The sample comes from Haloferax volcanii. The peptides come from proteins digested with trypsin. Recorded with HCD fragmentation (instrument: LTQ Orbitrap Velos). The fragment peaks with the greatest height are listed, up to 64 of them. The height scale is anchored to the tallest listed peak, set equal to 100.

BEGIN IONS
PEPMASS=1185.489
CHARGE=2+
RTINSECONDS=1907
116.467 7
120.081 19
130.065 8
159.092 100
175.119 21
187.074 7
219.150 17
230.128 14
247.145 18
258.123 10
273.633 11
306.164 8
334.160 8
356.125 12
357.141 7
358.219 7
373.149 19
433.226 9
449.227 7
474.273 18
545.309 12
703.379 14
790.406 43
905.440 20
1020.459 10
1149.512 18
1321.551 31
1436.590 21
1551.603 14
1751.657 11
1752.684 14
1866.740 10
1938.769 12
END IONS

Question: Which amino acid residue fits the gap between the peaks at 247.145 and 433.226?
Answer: Difference 186.081, in line with tryptophan (W) (residue mass 186.079).

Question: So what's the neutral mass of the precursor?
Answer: It is 2368.963 Da, since (m/z − 1.00728) × 2 gives that value.

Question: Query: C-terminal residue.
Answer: That is arginine (R).

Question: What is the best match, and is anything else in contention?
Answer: VFWADAEDDGDEDDSSAAGIER
ID confidence: very strong, 99%

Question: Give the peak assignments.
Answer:
120.081 F immonium
159.092 W immonium
175.119 y1
187.074 AD internal
219.150 a2
247.145 b2
258.123 WA internal
306.164 FW-CO internal
334.160 FW internal
433.226 b3
474.273 y4
545.309 y5
703.379 y7
790.406 y8
905.440 y9
1020.459 y10
1149.512 y11
1321.551 y13
1436.590 y14
1551.603 y15
1751.657 y17
1866.740 y18

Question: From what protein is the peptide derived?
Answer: ATP-binding protein (JK351_12610, A0A8T5CEP5), residues 36 to 57.

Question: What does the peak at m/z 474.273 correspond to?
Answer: At m/z 474.273 the ion is y4, which denotes the last 4 residues (GIER), charge 1+.